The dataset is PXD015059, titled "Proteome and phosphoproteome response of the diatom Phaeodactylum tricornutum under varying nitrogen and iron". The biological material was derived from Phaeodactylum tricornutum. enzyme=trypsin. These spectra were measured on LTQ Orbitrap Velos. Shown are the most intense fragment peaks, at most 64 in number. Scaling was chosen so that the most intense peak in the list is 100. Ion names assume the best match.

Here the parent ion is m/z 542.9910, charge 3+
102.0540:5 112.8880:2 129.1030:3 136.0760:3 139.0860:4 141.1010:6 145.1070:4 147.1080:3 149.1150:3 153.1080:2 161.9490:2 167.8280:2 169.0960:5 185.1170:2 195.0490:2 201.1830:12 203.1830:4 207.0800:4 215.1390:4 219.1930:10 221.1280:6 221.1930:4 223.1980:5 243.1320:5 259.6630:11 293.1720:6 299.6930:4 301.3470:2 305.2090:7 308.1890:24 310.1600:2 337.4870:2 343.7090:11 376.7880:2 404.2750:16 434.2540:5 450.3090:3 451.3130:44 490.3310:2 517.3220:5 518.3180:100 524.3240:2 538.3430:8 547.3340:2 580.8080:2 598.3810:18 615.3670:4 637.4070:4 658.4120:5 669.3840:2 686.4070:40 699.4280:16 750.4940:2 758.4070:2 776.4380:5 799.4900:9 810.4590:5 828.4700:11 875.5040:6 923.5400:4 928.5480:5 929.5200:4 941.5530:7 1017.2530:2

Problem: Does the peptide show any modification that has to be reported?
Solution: Yes. What should be reported: an iTRAQ 8-plex tag on the N-terminus and an iTRAQ 8-plex tag on K9.

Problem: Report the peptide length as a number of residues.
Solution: 9 residues in total.

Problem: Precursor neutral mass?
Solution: 1625.951 Da. Working: subtract the proton mass 1.00728 from the m/z, then multiply by 3.

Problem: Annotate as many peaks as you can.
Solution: 451.3130 -> y1 +K[+304.2054] | 598.3810 -> y2 +F | 299.6930 -> y2++ | 699.4280 -> y3 +T | 828.4700 -> y4 +E | 941.5530 -> y5 +L | 404.2750 -> b1 +[+304.2054]-V | 518.3180 -> b2 +N | 615.3670 -> b3 +P | 686.4070 -> b4 +A | 799.4900 -> b5 +L | 810.4590 -> y4-H2O | 923.5400 -> y5-H2O | 669.3840 -> b4-NH3 | 658.4120 -> a4 | 141.1010 -> PA-CO internal | 169.0960 -> PA internal | 215.1390 -> LE-CO internal | 243.1320 -> LE internal | 102.0540 -> immonium E | 305.2090 -> whole tag

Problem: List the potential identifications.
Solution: [+304.2054]-VNPALETFK[+304.2054]
Estimated confidence: 99%
Other contenders: n/a

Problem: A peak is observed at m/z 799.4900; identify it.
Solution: The peak at m/z 799.4900 comes from b5, that is, the first 5 residues (VNPAL), charge 1+.